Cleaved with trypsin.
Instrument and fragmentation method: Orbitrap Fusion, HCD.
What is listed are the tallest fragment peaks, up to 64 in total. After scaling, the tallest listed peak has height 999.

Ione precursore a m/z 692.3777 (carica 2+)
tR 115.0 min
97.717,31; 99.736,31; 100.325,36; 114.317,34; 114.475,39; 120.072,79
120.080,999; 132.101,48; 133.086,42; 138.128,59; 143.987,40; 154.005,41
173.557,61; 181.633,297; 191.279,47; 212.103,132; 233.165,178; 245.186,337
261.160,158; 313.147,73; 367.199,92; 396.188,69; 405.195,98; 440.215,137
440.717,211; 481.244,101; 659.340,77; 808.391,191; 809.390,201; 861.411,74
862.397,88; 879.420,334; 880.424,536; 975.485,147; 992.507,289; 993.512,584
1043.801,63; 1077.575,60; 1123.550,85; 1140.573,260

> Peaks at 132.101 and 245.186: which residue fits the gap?
Spacing 113.085 -> leucine or isoleucine (L/I), residue mass 113.084.

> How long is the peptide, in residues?
A total of 13 residues.

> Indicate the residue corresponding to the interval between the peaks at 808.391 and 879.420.
Gap: 71.029 | Match: alanine (A) | Residue mass: 71.037

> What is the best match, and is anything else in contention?
NPTPAPTEALFLL
Confidence: 99%

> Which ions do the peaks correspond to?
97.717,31 ?; 99.736,31 ?; 100.325,36 ?; 114.317,34 ?; 114.475,39 ?; 120.072,79 ?
120.080,999 imm F; 132.101,48 y1; 133.086,42 ?; 138.128,59 ?; 143.987,40 ?; 154.005,41 ?
173.557,61 ?; 181.633,297 ?; 191.279,47 ?; 212.103,132 b2; 233.165,178 internal-LF-CO; 245.186,337 y2
261.160,158 internal-LF; 313.147,73 b3; 367.199,92 internal-PTPA; 396.188,69 ?; 405.195,98 ?; 440.215,137 ?
440.717,211 ?; 481.244,101 b5; 659.340,77 internal-PTEALF; 808.391,191 b8; 809.390,201 ?; 861.411,74 b9-H2O
862.397,88 b9-NH3; 879.420,334 b9; 880.424,536 ?; 975.485,147 b10-NH3; 992.507,289 b10; 993.512,584 ?
1043.801,63 ?; 1077.575,60 ?; 1123.550,85 ?; 1140.573,260 ?